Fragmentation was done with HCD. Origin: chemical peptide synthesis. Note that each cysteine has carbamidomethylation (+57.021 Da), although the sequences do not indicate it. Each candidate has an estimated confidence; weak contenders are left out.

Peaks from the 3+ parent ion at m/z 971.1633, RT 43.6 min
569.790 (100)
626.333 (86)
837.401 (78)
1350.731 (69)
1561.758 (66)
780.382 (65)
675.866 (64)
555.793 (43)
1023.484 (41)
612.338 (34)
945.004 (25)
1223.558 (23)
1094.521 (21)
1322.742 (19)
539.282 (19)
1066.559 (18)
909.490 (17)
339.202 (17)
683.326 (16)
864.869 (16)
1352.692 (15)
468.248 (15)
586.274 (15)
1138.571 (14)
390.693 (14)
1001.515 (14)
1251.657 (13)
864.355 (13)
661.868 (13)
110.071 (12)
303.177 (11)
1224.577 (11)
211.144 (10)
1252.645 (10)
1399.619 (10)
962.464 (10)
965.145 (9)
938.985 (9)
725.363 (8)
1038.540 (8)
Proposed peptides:
#1 VSLSAGRSWGHLVPLQEAWGPPPGPCR, 90%
PTMs: only the fixed ones | Calculated mass: 2910.4712 Da | Precursor error: -1.1 ppm
Fragment assignments: {"586.274": "y5", "683.326": "y6", "780.382": "y7", "390.693": "y7(2+)", "837.401": "y8", "1023.484": "y9", "1094.521": "y10", "1223.558": "y11", "1561.758": "y14", "1001.515": "b10", "1138.571": "b11", "569.790": "b11(2+)", "1251.657": "b12", "626.333": "b12(2+)", "1350.731": "b13", "675.866": "b13(2+)", "909.490": "b17(2+)", "945.004": "b18(2+)", "1066.559": "b20(2+)", "211.144": "internal PL", "339.202": "internal PLQ", "468.248": "internal PLQE", "539.282": "internal PLQEA", "725.363": "internal PLQEAW", "110.071": "H immonium"}